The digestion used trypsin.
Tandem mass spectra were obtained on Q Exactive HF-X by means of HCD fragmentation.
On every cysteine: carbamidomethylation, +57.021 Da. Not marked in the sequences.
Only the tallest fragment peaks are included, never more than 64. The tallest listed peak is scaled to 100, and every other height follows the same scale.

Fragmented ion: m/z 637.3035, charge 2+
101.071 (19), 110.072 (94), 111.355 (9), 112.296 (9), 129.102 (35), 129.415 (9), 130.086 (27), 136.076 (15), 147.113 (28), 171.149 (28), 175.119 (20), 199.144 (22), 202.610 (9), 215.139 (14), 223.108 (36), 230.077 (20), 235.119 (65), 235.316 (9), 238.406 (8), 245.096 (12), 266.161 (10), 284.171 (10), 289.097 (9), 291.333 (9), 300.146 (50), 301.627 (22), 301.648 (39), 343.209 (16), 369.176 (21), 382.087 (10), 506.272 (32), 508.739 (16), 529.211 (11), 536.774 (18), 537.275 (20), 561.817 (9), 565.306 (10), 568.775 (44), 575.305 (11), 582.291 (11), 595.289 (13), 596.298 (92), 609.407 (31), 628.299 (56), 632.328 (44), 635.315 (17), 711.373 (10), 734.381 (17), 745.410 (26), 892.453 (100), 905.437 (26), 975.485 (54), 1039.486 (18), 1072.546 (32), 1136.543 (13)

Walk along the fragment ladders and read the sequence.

Precursor m/z 637.3035, charge 2+, neutral mass 1272.592 Da.

From the C-terminus, the y series, with water plus one proton (19.018) as its origin:
y1 175.119: +156.101 = R
y3 343.209: +168.090 = a gap that could be A + P
y4 506.272: +163.063 = Y
y5 635.315: +129.043 = E
y6 734.381: +99.066 = V
y8 892.453: +158.072 = a gap that could be A + S, or G + T
y9 1039.486: +147.033 = M(+15.99)
y10 1136.543: +97.057 = P
Intact peptide (MH+) less the final y ion: 137.06 = H

Combined: HPM[+15.9949]<158.072>VEY<168.090>R. These steps give only the mass of each gap.

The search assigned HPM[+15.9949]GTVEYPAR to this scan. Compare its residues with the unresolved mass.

- GT: calculated 158.069, observed 158.072
- PA: calculated 168.090, observed 168.090
The whole peptide comes to 1272.592 Da, against 1272.592 measured.

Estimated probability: 99%
Explained peaks:
H immonium: 110.072
Y immonium: 136.076
y1: 175.119
b2: 235.119
y3: 343.209
y4: 506.272
y10-CH4SO²⁺: 536.774
y10-CH4SO²⁺ M+1: 537.275
y10²⁺: 568.775
p-H2O²⁺: 628.299
y5: 635.315
y6: 734.381
y8: 892.453
y9-CH4SO: 975.485
y9: 1039.486
y10-CH4SO: 1072.546
y10: 1136.543